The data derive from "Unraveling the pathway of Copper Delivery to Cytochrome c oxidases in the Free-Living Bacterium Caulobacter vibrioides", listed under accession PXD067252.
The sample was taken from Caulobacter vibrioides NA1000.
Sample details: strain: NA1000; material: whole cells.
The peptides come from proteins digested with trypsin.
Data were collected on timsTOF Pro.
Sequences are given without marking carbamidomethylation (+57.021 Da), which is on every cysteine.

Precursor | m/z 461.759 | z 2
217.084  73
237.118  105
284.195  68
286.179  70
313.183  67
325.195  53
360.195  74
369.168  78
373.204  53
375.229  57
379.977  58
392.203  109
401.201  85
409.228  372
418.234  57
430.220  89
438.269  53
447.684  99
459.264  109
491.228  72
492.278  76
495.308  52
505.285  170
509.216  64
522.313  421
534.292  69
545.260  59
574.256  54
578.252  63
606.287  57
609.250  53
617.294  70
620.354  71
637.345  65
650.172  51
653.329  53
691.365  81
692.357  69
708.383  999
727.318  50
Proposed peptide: TIADIPHR
Assignment confidence: almost certain
Could also be: none found
Chemical formula: C40H67N13O12
Theoretical neutral mass: 921.5032 Da
Share of listed intensity explained: 53%
Bonds covered: 4 of 7
Order not fixed by the main ion series: T1-I2, P6-R8
Annotation:
286.179: b3
392.203: y3-NH3
401.201: b4
409.228: y3
505.285: y4-NH3
522.313: y4
637.345: y5
691.365: y6-NH3
708.383: y6